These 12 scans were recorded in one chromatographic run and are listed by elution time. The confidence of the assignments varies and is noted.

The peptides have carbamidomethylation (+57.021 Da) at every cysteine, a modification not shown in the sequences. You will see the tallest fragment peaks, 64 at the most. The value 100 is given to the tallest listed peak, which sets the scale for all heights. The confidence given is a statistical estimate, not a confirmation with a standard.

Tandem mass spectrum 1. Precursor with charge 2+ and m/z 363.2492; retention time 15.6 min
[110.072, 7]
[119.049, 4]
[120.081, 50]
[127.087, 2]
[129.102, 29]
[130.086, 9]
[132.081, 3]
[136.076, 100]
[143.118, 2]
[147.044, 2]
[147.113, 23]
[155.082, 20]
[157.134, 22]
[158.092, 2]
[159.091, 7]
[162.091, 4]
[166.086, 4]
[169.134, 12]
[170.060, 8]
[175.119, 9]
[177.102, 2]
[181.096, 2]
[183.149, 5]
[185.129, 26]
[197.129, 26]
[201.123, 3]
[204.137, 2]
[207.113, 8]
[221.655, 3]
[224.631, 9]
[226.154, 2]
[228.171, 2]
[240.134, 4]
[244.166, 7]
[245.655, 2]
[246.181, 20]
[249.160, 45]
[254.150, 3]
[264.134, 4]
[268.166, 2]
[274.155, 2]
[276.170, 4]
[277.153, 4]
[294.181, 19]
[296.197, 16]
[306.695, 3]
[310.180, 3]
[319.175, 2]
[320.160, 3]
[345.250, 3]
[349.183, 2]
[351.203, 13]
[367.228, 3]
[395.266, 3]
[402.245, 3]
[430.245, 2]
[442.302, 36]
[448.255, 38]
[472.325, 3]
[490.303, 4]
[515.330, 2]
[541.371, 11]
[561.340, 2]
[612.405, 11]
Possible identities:
  LAVPVVK (0.99)
Precursor error: -1.2 ppm
Fragment annotation: y1 = 147.113; y2 = 246.181; y3 = 345.250; y4 = 442.302; y4 2+ = 221.655; y5 = 541.371; y6 = 612.405; b2 = 185.129; y1-H2O = 129.102; y1-NH3 = 130.086; y2-H2O = 228.171; a2 = 157.134; internal-AVP = 268.166; internal-VPV = 296.197; internal-VPVV = 395.266

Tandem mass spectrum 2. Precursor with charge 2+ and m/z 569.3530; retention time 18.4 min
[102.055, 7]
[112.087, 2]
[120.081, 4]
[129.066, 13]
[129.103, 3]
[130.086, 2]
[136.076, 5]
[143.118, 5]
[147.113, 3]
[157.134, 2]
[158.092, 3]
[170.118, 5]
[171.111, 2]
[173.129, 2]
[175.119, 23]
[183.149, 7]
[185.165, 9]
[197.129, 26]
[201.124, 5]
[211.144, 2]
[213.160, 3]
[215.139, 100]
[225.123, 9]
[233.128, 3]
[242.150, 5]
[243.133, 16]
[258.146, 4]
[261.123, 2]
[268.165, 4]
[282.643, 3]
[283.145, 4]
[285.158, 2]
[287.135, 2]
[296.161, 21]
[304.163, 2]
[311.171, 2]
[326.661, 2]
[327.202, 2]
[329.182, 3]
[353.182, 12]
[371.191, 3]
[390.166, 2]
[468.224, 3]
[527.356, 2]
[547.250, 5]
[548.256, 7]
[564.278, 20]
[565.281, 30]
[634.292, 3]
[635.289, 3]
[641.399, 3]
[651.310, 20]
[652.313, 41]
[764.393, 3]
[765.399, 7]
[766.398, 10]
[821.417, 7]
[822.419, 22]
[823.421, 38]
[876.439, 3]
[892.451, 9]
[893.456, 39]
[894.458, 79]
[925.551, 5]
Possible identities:
  IVNAVNPVAIK (0.45)
Fragment annotation: y1 = 147.113; y5 = 527.356; y6 = 641.399; y9 = 925.551; b2 = 213.160; b3 = 327.202; y1-H2O = 129.103; y1-NH3 = 130.086; a2 = 185.165

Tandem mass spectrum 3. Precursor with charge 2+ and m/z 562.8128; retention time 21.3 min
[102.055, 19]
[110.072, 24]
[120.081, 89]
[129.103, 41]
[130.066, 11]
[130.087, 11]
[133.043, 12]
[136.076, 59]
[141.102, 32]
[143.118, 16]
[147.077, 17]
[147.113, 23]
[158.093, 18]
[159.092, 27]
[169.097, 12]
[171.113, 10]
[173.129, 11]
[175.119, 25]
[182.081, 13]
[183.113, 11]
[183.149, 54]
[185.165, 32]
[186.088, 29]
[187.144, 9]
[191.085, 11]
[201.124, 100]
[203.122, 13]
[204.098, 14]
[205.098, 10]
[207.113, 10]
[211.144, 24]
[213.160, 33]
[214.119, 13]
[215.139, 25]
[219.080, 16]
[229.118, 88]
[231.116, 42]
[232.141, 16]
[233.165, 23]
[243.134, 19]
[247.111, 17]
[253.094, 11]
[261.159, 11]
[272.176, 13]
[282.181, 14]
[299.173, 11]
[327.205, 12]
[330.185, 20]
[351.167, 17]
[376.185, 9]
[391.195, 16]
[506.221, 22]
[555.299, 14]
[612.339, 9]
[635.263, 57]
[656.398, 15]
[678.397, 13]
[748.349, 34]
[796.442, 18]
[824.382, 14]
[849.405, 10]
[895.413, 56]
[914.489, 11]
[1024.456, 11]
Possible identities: none found

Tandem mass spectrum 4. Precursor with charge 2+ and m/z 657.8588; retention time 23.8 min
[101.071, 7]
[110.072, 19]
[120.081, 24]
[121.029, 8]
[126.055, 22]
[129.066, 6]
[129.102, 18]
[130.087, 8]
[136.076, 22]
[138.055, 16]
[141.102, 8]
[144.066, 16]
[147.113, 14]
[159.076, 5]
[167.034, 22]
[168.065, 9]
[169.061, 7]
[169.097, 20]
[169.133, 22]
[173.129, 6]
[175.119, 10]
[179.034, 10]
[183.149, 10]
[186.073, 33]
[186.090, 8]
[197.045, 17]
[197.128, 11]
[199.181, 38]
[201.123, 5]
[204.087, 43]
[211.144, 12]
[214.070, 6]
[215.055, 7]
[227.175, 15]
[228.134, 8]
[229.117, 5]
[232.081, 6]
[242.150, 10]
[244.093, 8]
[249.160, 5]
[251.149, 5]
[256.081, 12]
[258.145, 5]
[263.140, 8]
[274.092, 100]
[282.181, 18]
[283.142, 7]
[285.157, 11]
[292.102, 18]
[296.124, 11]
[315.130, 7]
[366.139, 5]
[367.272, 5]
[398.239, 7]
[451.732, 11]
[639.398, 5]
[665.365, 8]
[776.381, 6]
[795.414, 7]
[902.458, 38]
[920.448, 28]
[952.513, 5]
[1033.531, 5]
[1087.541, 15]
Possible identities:
  APILPGQQFTDK (0.75)
Fragment annotation: y1 = 147.113; y8 = 920.448; y9 = 1033.531; b2 = 169.097; b3 = 282.181; y1-H2O = 129.102; y1-NH3 = 130.087; a2 = 141.102; immonium Q = 101.071; immonium F = 120.081

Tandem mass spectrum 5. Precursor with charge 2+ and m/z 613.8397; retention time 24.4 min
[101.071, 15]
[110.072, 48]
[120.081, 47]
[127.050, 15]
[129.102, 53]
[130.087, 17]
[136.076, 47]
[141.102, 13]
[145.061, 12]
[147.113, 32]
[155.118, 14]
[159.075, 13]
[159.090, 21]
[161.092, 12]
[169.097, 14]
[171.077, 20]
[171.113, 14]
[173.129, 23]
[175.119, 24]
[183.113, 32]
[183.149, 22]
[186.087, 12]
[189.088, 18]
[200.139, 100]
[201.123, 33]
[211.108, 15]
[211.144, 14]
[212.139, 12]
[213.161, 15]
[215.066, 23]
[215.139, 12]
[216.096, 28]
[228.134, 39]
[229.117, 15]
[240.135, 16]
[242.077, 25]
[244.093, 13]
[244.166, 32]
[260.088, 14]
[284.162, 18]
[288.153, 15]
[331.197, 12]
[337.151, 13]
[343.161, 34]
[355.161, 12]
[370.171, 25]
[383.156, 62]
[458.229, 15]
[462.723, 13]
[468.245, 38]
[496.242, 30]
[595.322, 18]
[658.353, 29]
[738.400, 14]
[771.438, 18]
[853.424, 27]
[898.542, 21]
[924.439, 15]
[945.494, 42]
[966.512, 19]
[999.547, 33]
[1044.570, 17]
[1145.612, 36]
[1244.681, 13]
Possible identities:
  NIDLLSISSHK (0.99)
Precursor error: -1.5 ppm
Fragment annotation: y1 = 147.113; y6 = 658.353; y7 = 771.438; y9 = 999.547; b2 = 228.134; b3 = 343.161; y1-H2O = 129.102; y1-NH3 = 130.087; b2-NH3 = 211.108; a2 = 200.139; immonium H = 110.072

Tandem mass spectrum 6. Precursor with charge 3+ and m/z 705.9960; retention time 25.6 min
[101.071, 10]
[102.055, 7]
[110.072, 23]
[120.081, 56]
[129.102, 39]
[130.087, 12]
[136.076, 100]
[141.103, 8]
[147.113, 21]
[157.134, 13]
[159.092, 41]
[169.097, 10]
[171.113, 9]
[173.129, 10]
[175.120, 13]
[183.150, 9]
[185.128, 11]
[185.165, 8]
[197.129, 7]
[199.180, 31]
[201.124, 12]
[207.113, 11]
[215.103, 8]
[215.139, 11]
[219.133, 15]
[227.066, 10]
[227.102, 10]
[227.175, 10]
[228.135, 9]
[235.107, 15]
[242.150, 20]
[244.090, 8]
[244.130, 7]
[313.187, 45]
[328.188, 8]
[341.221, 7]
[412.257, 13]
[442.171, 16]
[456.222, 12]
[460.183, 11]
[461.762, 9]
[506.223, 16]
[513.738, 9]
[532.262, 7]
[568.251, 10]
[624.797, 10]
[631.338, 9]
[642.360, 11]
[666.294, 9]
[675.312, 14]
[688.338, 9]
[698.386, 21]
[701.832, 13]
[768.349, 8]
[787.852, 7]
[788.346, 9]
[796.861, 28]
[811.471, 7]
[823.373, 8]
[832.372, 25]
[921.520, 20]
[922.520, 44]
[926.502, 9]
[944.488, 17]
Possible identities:
  GHSHIVQDCTLTADGAYALS (0.90)
Precursor error: -1.4 ppm
Fragment annotation: y2 = 219.133; b5 = 532.262; b6 = 631.338; b10 2+ = 568.251; b11 2+ = 624.797; b12 2+ = 675.312; b14 2+ = 768.349; b15 2+ = 796.861; b16 2+ = 832.372; y2-H2O = 201.124; b13-H2O 2+ = 701.832; b15-H2O 2+ = 787.852; b15-NH3 2+ = 788.346; b16-H2O 2+ = 823.373; immonium Q = 101.071; immonium H = 110.072; immonium Y = 136.076

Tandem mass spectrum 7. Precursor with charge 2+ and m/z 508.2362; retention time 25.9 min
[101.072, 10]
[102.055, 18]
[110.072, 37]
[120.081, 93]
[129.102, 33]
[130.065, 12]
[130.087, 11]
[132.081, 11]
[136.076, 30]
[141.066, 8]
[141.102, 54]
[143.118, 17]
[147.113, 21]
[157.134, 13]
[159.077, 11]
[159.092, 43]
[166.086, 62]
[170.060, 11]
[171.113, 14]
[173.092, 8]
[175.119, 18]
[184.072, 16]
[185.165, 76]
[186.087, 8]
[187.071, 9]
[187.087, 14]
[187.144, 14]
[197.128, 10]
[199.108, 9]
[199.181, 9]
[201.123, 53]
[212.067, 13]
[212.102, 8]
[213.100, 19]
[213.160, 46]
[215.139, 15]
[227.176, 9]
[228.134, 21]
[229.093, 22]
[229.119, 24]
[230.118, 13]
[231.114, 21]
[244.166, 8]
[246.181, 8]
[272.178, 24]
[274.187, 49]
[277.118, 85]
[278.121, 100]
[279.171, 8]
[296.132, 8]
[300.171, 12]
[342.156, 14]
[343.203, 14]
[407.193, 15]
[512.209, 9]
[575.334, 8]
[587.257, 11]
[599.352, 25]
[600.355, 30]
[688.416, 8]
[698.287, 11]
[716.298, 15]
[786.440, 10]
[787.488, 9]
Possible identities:
  LWETSGHW (0.45)
Fragment annotation: y2 = 342.156; y5 = 587.257; y6 = 716.298; b2 = 300.171; y1-H2O = 187.087; y6-H2O = 698.287; a2 = 272.178; immonium E = 102.055; immonium H = 110.072; immonium W = 159.092

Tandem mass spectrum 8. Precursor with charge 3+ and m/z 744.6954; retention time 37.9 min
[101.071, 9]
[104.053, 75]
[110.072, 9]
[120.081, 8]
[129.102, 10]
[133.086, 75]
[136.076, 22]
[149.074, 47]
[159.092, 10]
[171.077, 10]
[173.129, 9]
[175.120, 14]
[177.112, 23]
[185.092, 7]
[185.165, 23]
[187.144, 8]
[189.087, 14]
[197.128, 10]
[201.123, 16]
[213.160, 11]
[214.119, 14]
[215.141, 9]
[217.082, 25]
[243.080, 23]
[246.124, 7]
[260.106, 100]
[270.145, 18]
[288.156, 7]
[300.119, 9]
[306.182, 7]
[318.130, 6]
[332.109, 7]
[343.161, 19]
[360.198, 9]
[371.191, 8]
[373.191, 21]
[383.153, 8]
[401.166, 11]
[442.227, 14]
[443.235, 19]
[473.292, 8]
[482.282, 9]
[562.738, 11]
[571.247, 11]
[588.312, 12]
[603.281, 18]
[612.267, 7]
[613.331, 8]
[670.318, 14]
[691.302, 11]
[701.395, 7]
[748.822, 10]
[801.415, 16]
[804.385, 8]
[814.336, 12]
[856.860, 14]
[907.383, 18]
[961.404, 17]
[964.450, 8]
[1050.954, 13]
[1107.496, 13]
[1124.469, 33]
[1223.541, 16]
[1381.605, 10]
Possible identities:
  KMVYVLDSMTKEELESDGR as its M+2 isotope (0.40)
  VLNDQLENLNDFLNSPNDR as its M+2 isotope (0.05)
More than one sequence is compatible with the scan.
Fragment annotation (first sequence): y1 = 175.120; y12 = 1381.605; y13 2+ = 748.822; immonium M = 104.053; immonium Y = 136.076

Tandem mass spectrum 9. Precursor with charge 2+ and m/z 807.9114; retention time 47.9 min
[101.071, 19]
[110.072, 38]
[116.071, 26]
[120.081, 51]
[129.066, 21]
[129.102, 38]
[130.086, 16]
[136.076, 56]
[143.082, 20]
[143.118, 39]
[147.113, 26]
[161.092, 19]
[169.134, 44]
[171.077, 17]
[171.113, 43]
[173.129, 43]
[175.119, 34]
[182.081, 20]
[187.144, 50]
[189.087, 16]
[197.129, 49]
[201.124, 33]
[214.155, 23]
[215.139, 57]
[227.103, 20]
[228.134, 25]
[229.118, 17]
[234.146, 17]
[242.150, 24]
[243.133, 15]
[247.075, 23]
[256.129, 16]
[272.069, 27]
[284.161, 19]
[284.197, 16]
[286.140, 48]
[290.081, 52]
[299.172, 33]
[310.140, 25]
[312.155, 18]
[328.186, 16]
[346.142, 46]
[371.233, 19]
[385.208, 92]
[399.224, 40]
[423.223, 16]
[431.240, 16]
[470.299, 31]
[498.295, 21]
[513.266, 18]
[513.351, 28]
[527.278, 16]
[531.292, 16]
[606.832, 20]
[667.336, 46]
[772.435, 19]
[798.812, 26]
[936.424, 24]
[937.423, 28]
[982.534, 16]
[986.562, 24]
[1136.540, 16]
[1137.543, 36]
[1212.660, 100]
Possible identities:
  ECLPETLQIEINR (0.99)
Precursor error: -0.0 ppm
Fragment annotation: y1 = 175.119; y4 = 531.292; y6 = 772.435; y8 = 986.562; y10 = 1212.660; y10 2+ = 606.832; b2 = 290.081; b2-H2O = 272.069; immonium Q = 101.071

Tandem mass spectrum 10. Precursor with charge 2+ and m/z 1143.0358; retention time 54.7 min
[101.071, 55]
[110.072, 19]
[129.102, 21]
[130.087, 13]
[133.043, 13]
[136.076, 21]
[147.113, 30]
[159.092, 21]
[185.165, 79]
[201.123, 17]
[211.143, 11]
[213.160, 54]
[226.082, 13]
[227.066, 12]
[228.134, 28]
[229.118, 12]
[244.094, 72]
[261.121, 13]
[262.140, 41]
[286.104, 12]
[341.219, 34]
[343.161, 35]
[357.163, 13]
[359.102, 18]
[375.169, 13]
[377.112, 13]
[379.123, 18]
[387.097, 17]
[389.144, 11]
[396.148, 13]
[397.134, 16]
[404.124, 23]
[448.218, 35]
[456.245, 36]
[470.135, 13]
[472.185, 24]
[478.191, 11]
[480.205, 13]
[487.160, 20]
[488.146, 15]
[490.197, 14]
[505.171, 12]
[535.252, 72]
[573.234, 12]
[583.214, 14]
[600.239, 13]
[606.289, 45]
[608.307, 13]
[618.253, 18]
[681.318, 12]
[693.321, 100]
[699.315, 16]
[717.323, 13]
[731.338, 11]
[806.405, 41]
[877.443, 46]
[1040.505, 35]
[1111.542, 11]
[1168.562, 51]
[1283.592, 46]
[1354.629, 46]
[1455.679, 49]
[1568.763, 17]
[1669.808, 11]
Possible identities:
  IVQDCTLTADGAYALSASWDK (0.99)
Precursor error: -4.9 ppm
Fragment annotation: y1 = 147.113; y2 = 262.140; y3 = 448.218; y4 = 535.252; y5 = 606.289; y6 = 693.321; y7 = 806.405; y8 = 877.443; y9 = 1040.505; y10 = 1111.542; y11 = 1168.562; y12 = 1283.592; y13 = 1354.629; y14 = 1455.679; y15 = 1568.763; y16 = 1669.808; b2 = 213.160; b3 = 341.219; b4 = 456.245; b6 = 717.323; y1-H2O = 129.102; y1-NH3 = 130.087; b6-H2O = 699.315; a2 = 185.165; internal-LS = 201.123; internal-VQ = 228.134; internal-QD = 244.094; internal-VQD = 343.161; internal-DCT-H2O = 359.102; internal-CTL = 375.169; internal-DCT = 377.112; internal-SWD = 389.144; internal-QDC = 404.124; internal-DCTL = 490.197; internal-QDCT = 505.171; immonium Q = 101.071; immonium C(cam) = 133.043; immonium Y = 136.076; immonium W = 159.092

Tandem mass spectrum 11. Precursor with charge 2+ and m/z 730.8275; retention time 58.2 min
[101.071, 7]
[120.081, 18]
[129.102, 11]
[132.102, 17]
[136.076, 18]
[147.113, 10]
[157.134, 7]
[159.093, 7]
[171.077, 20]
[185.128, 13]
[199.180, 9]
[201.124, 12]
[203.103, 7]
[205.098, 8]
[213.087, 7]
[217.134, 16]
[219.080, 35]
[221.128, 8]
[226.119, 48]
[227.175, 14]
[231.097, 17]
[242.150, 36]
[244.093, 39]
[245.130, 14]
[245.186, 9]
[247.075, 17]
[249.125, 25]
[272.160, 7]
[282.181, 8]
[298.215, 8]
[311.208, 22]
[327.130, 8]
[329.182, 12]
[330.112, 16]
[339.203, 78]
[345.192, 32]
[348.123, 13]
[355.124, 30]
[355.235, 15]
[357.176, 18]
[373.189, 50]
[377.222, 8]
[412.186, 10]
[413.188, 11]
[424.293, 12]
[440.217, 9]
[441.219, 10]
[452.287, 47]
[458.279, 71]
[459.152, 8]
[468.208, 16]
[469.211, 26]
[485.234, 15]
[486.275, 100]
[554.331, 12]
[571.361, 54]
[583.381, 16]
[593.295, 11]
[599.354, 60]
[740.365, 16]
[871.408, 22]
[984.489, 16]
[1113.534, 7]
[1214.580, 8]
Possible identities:
  DMTELMFSEMVK (0.99)
Precursor error: +0.5 ppm
Fragment annotation: y1 = 147.113; y3 = 377.222; y5 = 593.295; y6 = 740.365; y7 = 871.408; y8 = 984.489; y9 = 1113.534; y10 = 1214.580; b2 = 247.075; b3 = 348.123; y1-H2O = 129.102; b3-H2O = 330.112; b4-H2O = 459.152; a2 = 219.080; immonium F = 120.081

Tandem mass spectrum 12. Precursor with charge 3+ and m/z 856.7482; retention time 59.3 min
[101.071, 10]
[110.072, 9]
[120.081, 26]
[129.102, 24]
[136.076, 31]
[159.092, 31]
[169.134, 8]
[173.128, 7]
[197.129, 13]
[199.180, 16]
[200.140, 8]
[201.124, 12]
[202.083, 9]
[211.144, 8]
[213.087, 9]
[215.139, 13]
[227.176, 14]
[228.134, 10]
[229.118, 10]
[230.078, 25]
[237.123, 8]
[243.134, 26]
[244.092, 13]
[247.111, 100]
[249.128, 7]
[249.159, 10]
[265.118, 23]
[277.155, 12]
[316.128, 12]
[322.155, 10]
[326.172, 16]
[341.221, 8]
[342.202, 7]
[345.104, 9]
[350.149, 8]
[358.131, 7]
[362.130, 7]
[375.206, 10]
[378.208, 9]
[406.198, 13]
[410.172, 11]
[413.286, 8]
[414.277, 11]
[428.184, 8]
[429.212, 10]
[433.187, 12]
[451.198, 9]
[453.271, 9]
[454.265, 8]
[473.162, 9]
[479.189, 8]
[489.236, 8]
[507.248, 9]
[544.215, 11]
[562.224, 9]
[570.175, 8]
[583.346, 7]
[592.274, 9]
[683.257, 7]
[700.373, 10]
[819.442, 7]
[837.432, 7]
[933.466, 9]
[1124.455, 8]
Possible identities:
  NDDQNLIIETFEAVEHPDIKPM (0.90)
Precursor error: +0.5 ppm
Fragment annotation: y2 = 247.111; y3 = 375.206; y6 = 700.373; y7 = 837.432; b2 = 230.078; b3 = 345.104; b4 = 473.162; b5-NH3 = 570.175; b6-NH3 = 683.257; a2 = 202.083; internal-PDI = 326.172; internal-NLI = 341.221; internal-HPD = 350.149; internal-PDIK = 454.265; internal-EHPD = 479.189; immonium Q = 101.071; immonium H = 110.072; immonium F = 120.081

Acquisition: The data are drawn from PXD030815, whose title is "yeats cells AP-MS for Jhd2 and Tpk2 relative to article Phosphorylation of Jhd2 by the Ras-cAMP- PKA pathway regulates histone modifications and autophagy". The sample was sourced from Saccharomyces cerevisiae. Yeast grown in YPD to OD600 1.0; bead-beater lysis; anti-FLAG or IgG bead pull-down of tagged bait; on-bead reduction, alkylation, trypsin digestion; C18 desalting; nanoLC (PepMap C18, 70 min gradient) on Q Exactive HF, DDA; Proteome Discoverer search with phosphosites. Experimental condition: material: affinity-purified protein complexes from cell lysate; medium: YPD rich medium; time: grown to OD600 1.0; extract: anti-FLAG or IgG bead affinity purification, on-bead trypsin digest. Protein digestion was performed with trypsin. Run on Q Exactive HF, fragmented with HCD.